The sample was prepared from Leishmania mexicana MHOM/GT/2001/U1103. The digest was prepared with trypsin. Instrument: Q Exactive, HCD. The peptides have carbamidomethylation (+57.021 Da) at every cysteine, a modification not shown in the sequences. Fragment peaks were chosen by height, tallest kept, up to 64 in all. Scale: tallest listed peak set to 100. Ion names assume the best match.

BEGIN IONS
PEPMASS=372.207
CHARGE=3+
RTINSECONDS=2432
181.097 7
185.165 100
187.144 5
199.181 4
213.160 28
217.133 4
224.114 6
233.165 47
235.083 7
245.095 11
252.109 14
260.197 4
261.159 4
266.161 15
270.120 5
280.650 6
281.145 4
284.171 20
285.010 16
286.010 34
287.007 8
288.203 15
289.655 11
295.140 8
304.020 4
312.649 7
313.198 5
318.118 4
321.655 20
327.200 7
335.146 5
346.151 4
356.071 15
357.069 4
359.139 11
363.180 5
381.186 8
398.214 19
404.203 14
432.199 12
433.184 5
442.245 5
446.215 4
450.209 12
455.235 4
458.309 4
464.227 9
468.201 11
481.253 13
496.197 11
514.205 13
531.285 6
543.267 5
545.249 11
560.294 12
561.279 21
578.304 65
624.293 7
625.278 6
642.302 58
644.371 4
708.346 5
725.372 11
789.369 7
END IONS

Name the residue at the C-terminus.
Residue: lysine (K).

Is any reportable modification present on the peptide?
Yes, the peptide is modified: oxidation on M6.

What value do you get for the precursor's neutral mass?
1113.599 Da, the result of (m/z minus 1.00728) times 3.

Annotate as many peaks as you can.
* 284.171 = y2 +HK
* 398.214 = y3 +N
* 545.249 = y4 +M(+15.99)
* 642.302 = y5 +P
* 321.655 = y5^2+
* 789.369 = y6 +F
* 213.160 = b2 +LV
* 266.161 = y2-H2O
* 381.186 = y3-NH3
* 481.253 = y4-CH4SO
* 578.304 = y5-CH4SO
* 625.278 = y5-NH3
* 289.655 = y5-CH4SO^2+
* 725.372 = y6-CH4SO
* 185.165 = a2
* 359.139 = int. PM(+15.99)N
* 496.197 = int. PM(+15.99)NH

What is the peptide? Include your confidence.
LVLFPM(+15.99)NHK
ID confidence: firm

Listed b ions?
b2.

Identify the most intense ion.
m/z 185.165 is assigned as a2, that is, the first 2 residues (LV), charge 1+, minus CO.

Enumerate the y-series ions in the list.
y2, y3, y4, y5 and y6.

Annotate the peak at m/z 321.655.
At m/z 321.655: y5^2+, corresponding to the last 5 residues (PMNHK), charge 2+.